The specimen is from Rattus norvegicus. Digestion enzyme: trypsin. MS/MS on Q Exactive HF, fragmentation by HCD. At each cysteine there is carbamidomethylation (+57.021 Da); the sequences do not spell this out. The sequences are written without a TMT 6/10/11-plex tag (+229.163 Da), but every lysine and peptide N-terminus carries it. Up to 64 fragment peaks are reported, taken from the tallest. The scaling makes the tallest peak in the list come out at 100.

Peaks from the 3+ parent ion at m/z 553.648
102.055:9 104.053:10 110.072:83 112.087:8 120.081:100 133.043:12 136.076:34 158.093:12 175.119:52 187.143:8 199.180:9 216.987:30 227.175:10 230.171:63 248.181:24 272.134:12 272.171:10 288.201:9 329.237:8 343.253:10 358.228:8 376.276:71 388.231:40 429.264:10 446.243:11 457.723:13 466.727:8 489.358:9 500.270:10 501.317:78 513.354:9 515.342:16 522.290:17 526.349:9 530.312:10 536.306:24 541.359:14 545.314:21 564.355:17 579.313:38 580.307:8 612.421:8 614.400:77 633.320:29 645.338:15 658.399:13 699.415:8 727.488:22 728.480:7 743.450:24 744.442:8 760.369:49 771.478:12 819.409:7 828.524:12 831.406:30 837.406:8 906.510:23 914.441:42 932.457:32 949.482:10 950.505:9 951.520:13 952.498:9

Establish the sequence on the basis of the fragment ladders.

The neutral mass is 1657.922 Da for the 3+ precursor at m/z 553.648.

y ladder from the C-terminus, baseline water + proton = 19.018:
y1 175.119: +156.101 = R
y3 388.231: +213.112 = perhaps G + R, or N + V (order unknown)
y4 501.317: +113.086 = L/I
y5 614.400: +113.083 = L/I
y6 727.488: +113.088 = L/I
y7 828.524: +101.036 = T
Between the last y ion and the whole peptide (MH+): 830.41 = a gap (residues unknown)

Take a proton (1.007) as the start and read the b series from the N-terminus:
b1 358.228: +357.221 = Q with the terminal +229.16
b2 429.264: +71.036 = A
b3 530.312: +101.048 = T
b4 645.338: +115.026 = D
b5 760.369: +115.031 = D
b6 831.406: +71.037 = A
b7 932.457: +101.051 = T

Together the steps give QATDDATLLL{213.112}R, with each open stretch written as its mass. Any L could be I.

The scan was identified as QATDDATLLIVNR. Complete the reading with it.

213.112 Da is VN, whose residues add up to 213.111.
The peptide's calculated mass is 1657.920 Da.

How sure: 0.99
Fragment ions: y4 501.317, y5 614.400, whole tag 230.171, y1 175.119, b5 760.369, b7-H2O 914.441, y3 388.231, b7 932.457, b6 831.406, y6 727.488, b4 645.338, y1-NH3 158.093, y2-NH3 272.134, y7 828.524, b3 530.312, b2 429.264, immonium R-NH3 112.087, b1 358.228